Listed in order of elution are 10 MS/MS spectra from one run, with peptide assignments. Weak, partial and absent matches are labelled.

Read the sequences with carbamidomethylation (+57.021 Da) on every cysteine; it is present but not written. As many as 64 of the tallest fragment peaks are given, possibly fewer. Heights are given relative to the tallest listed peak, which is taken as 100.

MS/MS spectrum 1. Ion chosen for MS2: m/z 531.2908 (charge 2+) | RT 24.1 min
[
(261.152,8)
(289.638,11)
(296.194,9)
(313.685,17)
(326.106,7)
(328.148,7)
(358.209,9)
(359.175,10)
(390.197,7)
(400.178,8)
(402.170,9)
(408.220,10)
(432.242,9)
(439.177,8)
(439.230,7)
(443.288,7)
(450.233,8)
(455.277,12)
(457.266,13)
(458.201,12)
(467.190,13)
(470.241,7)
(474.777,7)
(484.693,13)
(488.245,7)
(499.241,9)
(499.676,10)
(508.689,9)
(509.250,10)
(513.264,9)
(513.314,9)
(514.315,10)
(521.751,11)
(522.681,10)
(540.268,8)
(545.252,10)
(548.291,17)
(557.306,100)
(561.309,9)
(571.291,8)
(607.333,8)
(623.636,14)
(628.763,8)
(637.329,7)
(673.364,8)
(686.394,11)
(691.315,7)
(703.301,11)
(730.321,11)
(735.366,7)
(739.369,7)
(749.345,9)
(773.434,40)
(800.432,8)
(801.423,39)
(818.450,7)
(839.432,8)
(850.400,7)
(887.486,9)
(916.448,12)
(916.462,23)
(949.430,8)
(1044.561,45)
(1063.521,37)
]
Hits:
#1 DRAITPFNK - 0.85
#2 anything else - 0.15
Mods: none | Chemical formula: C47H76N14O14 | Precursor error: +0.5 ppm | Measured neutral mass: 1060.567 Da
Peak annotations: 261.152 y2, 408.220 y3, 439.230 b4-NH3, 488.245 y4-NH3, 540.268 b5-NH3, 557.306 b5, 637.329 b6-NH3, 773.434 y7-NH3, 801.423 b7

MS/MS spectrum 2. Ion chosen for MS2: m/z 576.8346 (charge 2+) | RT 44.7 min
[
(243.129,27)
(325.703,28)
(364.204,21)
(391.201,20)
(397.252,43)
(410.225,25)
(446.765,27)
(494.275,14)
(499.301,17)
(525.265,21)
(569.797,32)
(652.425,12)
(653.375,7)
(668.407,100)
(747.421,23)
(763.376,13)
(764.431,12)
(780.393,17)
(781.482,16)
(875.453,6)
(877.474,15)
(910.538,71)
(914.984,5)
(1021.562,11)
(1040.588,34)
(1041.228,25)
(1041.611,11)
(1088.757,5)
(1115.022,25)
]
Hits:
#1 LEELGLTHIK - 0.90
Mods: none | Chemical formula: C52H89N13O16 | Precursor error: -0.3 ppm | Measured neutral mass: 1151.655 Da
Peak annotations: 325.703 y6-H2O^2, 397.252 y3, 446.765 y8-H2O^2, 668.407 y6, 781.482 y7, 875.453 b8-H2O, 910.538 y8, 1021.562 y9-H2O

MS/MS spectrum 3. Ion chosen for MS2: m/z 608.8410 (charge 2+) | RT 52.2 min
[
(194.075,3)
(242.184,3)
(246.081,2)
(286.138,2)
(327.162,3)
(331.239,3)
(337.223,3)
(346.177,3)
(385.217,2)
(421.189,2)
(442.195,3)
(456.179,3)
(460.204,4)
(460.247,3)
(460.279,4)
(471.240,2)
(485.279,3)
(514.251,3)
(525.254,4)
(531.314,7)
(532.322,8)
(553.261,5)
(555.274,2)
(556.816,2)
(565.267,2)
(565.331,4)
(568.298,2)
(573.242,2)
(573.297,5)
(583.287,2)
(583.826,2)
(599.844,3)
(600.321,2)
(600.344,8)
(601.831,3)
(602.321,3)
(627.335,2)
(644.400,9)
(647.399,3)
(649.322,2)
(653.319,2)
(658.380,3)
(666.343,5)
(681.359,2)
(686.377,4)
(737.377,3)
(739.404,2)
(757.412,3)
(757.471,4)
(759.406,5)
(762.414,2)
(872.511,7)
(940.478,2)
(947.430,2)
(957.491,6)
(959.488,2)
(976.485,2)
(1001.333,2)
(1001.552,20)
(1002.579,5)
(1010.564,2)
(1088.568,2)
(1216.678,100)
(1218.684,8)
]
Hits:
#1 SKEDLLAEALK - 0.99
Mods: none | Chemical formula: C53H93N13O19 | Precursor error: -3.0 ppm | Measured neutral mass: 1215.667 Da
Peak annotations: 327.162 b3-H2O, 331.239 y3, 442.195 b4-H2O, 460.204 b4, 460.279 y4, 531.314 y5, 555.274 b5-H2O, 556.816 y10-NH3^2, 565.331 y10^2, 573.297 b5, 599.844 precursor-H2O^2, 600.321 precursor-NH3^2, 644.400 y6, 658.380 a6, 686.377 b6, 739.404 b7-H2O, 757.412 b7, 757.471 y7, 872.511 y8, 940.478 b9-NH3, 957.491 b9, 1001.552 y9, 1216.678 precursor

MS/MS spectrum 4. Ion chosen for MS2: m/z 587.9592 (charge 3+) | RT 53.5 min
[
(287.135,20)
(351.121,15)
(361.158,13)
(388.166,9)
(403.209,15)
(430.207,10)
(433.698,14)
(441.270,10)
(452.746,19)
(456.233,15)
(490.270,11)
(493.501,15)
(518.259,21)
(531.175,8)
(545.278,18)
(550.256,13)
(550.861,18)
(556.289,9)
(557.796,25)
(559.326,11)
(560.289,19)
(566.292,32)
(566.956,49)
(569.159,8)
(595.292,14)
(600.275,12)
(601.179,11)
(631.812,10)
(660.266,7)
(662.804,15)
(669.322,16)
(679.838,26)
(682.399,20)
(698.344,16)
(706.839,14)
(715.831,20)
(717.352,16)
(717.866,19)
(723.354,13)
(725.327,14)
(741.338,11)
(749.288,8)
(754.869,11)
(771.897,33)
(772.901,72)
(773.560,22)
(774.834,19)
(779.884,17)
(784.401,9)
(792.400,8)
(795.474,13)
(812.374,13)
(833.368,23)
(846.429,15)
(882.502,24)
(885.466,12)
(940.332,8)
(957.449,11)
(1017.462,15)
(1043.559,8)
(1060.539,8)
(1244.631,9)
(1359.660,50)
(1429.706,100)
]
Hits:
#1 AM[Oxidation]LANMACSLIEHKR isolated at M+1 - 0.75
#2 anything else - 0.25
Measured neutral mass: 1760.856 Da (M+1 peak)
Peak annotations: 388.166 int. ANMA, 566.292 precursor-CH4SO^3, 679.838 y11^2, 682.399 y5, 706.839 y12-NH3^2, 771.897 y13^2, 795.474 y6, 1244.631 y10, 1429.706 y12

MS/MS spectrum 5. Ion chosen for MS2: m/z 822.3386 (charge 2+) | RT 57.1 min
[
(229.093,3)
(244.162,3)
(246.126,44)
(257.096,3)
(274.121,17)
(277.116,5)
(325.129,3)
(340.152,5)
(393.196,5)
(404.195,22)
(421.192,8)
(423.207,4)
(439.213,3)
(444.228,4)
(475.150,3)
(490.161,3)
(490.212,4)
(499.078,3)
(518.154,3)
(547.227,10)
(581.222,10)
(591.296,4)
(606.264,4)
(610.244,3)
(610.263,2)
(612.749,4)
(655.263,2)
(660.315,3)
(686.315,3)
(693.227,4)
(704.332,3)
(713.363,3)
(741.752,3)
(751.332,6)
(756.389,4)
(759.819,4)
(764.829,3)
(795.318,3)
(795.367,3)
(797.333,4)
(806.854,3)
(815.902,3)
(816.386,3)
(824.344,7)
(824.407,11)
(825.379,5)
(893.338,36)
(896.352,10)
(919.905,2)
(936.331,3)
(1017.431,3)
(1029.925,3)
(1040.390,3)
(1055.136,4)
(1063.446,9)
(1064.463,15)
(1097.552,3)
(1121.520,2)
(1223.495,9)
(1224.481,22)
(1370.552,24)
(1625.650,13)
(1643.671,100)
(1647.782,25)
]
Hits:
#1 CIFCGLCEEACPK - 0.99
Mods: only the fixed ones | Chemical formula: C67H106N18O22S4 | Precursor error: +0.9 ppm | Measured neutral mass: 1642.663 Da
Peak annotations: 244.162 y2, 246.126 a2, 274.121 b2, 393.196 a3, 404.195 y3, 421.192 b3, 490.161 int. CEEA, 581.222 b4, 751.332 b6, 893.338 y7, 1040.390 b8, 1063.446 y9, 1223.495 y10, 1370.552 y11, 1643.671 precursor

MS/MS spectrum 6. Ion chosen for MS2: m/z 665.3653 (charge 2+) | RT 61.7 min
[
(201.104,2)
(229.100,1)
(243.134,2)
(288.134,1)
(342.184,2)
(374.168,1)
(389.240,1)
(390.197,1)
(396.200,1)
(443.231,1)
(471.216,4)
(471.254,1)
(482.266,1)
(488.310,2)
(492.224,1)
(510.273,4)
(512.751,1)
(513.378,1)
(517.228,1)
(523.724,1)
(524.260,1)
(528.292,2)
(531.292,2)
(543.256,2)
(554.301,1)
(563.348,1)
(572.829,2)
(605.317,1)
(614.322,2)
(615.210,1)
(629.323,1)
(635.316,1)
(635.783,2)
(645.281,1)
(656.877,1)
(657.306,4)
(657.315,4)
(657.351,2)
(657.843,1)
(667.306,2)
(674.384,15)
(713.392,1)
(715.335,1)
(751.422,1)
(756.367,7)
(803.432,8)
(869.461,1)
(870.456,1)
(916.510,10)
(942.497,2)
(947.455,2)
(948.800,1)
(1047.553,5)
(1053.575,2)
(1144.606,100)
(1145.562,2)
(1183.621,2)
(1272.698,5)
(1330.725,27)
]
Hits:
#1 GKPMIEWVIEK - 0.99
Mods: none | Chemical formula: C62H100N14O16S | Precursor error: -0.1 ppm | Measured neutral mass: 1328.716 Da
Peak annotations: 201.104 int. PM-CO, 229.100 int. PM, 243.134 int. IE, 342.184 int. PMI, 389.240 y3, 396.200 b4-H2O, 471.254 b8^2, 488.310 y4, 510.273 b5-NH3, 657.306 int. PMIEW, 657.351 y5-NH3, 674.384 y5, 803.432 y6, 916.510 y7, 1047.553 y8, 1144.606 y9, 1183.621 b10, 1272.698 y10

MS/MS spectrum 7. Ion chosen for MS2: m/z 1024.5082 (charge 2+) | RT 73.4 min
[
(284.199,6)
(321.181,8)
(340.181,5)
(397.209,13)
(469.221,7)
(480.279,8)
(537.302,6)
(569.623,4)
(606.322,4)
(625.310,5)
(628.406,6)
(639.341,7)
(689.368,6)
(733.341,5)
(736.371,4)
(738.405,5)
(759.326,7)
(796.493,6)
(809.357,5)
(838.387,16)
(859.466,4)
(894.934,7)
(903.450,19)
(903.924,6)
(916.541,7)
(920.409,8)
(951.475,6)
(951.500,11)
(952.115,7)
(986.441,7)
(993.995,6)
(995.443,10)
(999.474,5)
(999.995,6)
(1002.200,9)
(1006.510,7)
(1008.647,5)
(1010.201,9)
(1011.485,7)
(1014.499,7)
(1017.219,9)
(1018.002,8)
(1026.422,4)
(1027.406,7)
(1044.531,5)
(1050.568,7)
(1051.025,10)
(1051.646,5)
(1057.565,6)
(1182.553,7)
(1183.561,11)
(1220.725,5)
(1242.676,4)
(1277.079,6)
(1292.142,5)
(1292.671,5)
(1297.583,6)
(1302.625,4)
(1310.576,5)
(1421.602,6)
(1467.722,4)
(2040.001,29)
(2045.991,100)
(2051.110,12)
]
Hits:
#1 ELPLEGVQCAINEDAVYK - 0.90
Mods: only the fixed ones | Chemical formula: C89H142N22O31S | Precursor error: +4.2 ppm | Measured neutral mass: 2047.002 Da
Peak annotations: 340.181 b3, 480.279 y4, 639.341 b6, 738.405 b7, 838.387 y7, 894.934 y16-NH3^2, 903.450 y16^2, 951.475 y8, 1182.553 y10

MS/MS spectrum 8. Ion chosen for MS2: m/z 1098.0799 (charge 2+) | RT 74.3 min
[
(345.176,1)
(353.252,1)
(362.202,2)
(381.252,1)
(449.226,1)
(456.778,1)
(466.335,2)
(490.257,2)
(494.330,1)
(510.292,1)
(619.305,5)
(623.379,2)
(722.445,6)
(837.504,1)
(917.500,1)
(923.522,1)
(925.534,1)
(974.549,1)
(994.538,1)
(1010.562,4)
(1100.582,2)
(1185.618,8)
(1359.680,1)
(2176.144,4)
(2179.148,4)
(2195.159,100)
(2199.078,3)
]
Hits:
#1 GPLLLEVNSSPGLEGIEGATNK - 0.90
Mods: none | Chemical formula: C95H159N25O34 | Precursor error: -1.3 ppm | Measured neutral mass: 2194.145 Da
Peak annotations: 345.176 y3-NH3, 362.202 y3, 381.252 b4, 490.257 y5, 494.330 b5, 619.305 y6, 623.379 b6, 722.445 b7, 923.522 b9, 1010.562 b10, 1185.618 y12, 1359.680 y14, 2195.159 precursor

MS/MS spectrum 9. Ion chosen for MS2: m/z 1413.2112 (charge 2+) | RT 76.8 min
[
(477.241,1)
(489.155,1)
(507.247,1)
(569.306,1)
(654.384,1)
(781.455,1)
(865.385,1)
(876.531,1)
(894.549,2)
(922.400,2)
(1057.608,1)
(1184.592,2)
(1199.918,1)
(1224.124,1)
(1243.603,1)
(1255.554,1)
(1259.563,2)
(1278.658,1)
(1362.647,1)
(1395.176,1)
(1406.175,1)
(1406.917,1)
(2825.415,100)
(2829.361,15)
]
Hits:
#1 VLQNGGLVIYPTDTVYGLGCDITNSR - 0.90
Mods: only the fixed ones | Chemical formula: C123H197N33O41S | Precursor error: +0.5 ppm | Measured neutral mass: 2824.408 Da
Peak annotations: 477.241 y4, 569.306 b6, 781.455 b8, 865.385 y7, 876.531 b9-H2O, 894.549 b9, 922.400 y8, 1057.608 b10, 1255.554 y11, 2825.415 precursor

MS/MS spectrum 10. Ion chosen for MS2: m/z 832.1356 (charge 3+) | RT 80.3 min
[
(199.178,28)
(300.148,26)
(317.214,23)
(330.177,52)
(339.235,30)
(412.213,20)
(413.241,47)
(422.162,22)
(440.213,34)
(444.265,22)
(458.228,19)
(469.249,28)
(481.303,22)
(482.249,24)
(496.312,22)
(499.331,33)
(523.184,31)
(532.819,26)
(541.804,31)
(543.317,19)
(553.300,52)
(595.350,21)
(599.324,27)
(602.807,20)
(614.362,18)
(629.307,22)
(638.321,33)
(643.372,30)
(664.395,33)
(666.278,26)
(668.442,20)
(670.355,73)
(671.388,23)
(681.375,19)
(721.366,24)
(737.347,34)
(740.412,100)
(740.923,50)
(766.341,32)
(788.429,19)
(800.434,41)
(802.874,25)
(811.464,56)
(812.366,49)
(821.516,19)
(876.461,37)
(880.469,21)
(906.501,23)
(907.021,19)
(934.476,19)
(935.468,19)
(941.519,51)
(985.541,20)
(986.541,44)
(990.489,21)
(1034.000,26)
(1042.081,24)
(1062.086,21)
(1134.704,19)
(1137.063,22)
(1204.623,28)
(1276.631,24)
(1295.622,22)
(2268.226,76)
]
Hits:
#1 LIEGLSAIVPIIAVDGGTYHITNK - 0.90
Mods: none | Chemical formula: C114H188N28O34 | Precursor error: +0.3 ppm | Measured neutral mass: 2493.385 Da
Peak annotations: 199.178 a2, 413.241 b4, 595.350 b6-H2O, 602.807 y11^2, 629.307 y12-H2O^2, 638.321 y12^2, 876.461 y7, 941.519 y18^2, 990.489 y9, 2268.226 y22

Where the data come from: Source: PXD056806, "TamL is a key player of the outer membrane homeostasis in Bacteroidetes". The sample is from Flavobacterium johnsoniae. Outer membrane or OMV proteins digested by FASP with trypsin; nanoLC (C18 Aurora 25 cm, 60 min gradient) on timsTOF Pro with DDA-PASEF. Sample details: medium: CYE medium. Peptides were produced with trypsin as the protease. The data come from timsTOF Pro.